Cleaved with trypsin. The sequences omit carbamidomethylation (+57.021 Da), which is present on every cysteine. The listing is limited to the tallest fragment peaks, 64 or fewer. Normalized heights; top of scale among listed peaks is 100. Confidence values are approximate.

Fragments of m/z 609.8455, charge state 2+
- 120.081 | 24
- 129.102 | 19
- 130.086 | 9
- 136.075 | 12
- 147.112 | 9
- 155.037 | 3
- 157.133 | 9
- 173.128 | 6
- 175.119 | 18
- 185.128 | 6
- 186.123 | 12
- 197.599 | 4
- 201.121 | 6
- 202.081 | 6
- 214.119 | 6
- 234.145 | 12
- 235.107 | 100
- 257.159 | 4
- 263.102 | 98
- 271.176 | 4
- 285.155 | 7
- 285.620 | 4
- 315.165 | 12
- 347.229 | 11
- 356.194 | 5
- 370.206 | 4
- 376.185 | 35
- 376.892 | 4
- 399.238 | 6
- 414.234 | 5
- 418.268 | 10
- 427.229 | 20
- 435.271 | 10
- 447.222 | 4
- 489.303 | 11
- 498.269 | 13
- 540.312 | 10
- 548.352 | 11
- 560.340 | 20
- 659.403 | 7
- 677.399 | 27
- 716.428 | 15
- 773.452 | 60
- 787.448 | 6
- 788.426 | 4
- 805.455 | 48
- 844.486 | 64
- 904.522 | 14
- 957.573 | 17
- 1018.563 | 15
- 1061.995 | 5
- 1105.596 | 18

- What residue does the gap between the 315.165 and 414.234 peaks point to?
  The interval measures 99.069 and matches valine (V), residue mass 99.068.

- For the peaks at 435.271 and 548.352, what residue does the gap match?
  Observed 113.081, residue mass 113.084, matched to leucine or isoleucine (L/I).

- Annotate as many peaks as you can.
  175.119 = y1 | 435.271 = y3 | 548.352 = y4 | 677.399 = y5 | 805.455 = y6 | 904.522 = y7 | 1018.563 = y8 | 1105.596 = y9 | 201.121 = b2 | 315.165 = b3 | 414.234 = b4 | 271.176 = y2-NH3 | 787.448 = y6-H2O | 788.426 = y6-NH3 | 173.128 = a2 | 120.081 = F immonium

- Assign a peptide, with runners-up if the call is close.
  LSNVQELFLR
Match confidence: 0.99

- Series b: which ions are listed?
  b2, b3 and b4.

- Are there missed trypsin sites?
  Missed sites: 0.